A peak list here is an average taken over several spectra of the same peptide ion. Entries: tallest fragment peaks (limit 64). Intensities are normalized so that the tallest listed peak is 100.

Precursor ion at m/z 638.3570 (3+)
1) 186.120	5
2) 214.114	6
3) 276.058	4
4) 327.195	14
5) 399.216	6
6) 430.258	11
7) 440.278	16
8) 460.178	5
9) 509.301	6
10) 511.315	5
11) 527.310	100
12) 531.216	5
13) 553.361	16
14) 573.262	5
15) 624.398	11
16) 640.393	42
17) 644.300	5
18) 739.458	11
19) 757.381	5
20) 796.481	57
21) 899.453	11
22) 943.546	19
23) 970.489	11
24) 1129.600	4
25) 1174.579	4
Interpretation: NVILLAC[+57.0215]DAFGVLPPVSK
Certainty: high
Alternatives: nothing close
Modified residues: carbamidomethylation on C7
Chemical formula: C88H145N21O24S
Intensity explained: 92%
Backbone bonds with an ion: 13 of 17
From protein: Phosphoenolpyruvate carboxykinase (ATP) (Q9SLZ0)
Residues: 472-489
Taxon: Zea mays
Ion assignments:
1) 186.120	5 "a2"
2) 214.114	6 "b2"
3) 276.058	4 "int. C[+57.0215]D"
4) 327.195	14 "b3"
5) 399.216	6 "n/a"
6) 430.258	11 "y4"
7) 440.278	16 "b4"
8) 460.178	5 "int. LAC[+57.0215]D"
9) 509.301	6 "y5-H2O"
10) 511.315	5 "n/a"
11) 527.310	100 "y5"
12) 531.216	5 "n/a"
13) 553.361	16 "b5"
14) 573.262	5 "n/a"
15) 624.398	11 "b6"
16) 640.393	42 "y6"
17) 644.300	5 "n/a"
18) 739.458	11 "y7"
19) 757.381	5 "n/a"
20) 796.481	57 "y8"
21) 899.453	11 "b8"
22) 943.546	19 "y9"
23) 970.489	11 "b9"
24) 1129.600	4 "y11"
25) 1174.579	4 "b11"

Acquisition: Sample: Zea mays. Peptide fragmentation: CID.